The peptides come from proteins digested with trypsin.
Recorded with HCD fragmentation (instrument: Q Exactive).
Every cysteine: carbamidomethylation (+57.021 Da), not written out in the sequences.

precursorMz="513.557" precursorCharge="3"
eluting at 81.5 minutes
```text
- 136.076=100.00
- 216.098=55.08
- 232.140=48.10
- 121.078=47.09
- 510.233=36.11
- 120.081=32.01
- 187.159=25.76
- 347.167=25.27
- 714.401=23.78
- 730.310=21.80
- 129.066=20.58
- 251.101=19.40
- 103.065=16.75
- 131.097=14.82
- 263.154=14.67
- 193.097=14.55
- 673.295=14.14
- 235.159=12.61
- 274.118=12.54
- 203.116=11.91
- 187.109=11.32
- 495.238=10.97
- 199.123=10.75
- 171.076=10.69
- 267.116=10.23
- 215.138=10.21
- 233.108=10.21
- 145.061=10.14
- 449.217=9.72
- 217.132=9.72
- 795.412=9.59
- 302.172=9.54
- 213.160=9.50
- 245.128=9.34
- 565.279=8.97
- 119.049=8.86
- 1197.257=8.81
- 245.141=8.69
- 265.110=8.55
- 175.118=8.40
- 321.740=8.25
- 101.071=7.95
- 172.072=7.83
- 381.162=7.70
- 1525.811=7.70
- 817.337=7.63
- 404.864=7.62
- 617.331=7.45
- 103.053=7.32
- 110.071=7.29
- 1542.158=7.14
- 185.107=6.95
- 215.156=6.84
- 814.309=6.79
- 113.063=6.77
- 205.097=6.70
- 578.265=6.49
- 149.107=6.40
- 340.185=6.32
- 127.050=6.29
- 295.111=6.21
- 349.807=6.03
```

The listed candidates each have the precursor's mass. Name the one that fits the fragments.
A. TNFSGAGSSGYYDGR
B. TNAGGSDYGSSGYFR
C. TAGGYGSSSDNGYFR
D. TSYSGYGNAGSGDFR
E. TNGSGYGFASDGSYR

The answer is TNFSGAGSSGYYDGR, option A.

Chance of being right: 99%
Explained peaks: {"y1": 175.12, "y2": 232.14, "y3": 347.17, "y4": 510.23, "y5": 673.30, "y6": 730.31, "y7": 817.34, "b2": 216.10, "b6": 578.27, "immonium F": 120.08, "immonium Y": 136.08}